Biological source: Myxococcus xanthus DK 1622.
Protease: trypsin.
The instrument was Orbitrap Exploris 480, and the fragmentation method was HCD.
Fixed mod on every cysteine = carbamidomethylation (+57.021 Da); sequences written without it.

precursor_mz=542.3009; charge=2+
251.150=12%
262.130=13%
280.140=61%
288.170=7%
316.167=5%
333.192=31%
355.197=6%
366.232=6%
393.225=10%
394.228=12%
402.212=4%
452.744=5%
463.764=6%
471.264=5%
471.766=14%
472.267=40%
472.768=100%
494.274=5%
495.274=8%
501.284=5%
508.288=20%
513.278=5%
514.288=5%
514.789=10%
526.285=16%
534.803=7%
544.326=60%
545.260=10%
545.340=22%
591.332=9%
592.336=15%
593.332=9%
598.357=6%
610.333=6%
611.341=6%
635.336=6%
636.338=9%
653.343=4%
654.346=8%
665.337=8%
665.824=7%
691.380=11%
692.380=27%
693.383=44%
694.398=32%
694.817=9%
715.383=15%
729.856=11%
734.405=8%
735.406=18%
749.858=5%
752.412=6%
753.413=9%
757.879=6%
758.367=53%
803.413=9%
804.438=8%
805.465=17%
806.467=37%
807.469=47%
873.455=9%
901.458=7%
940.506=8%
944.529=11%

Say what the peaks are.
b3 = 280.140, y2 = 333.192, b3-H2O = 262.130, y6 = 691.380, b4 = 393.225, b5 = 494.274, y8^2+ = 471.264, y2-NH3 = 316.167

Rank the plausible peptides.
  AAHITGTVWK, probability 0.98

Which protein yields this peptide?
Biotin/lipoic acid binding domain protein (MXAN_5594, Q1D0U0), residues 5 to 14.

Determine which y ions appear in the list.
y2, y6 and y8.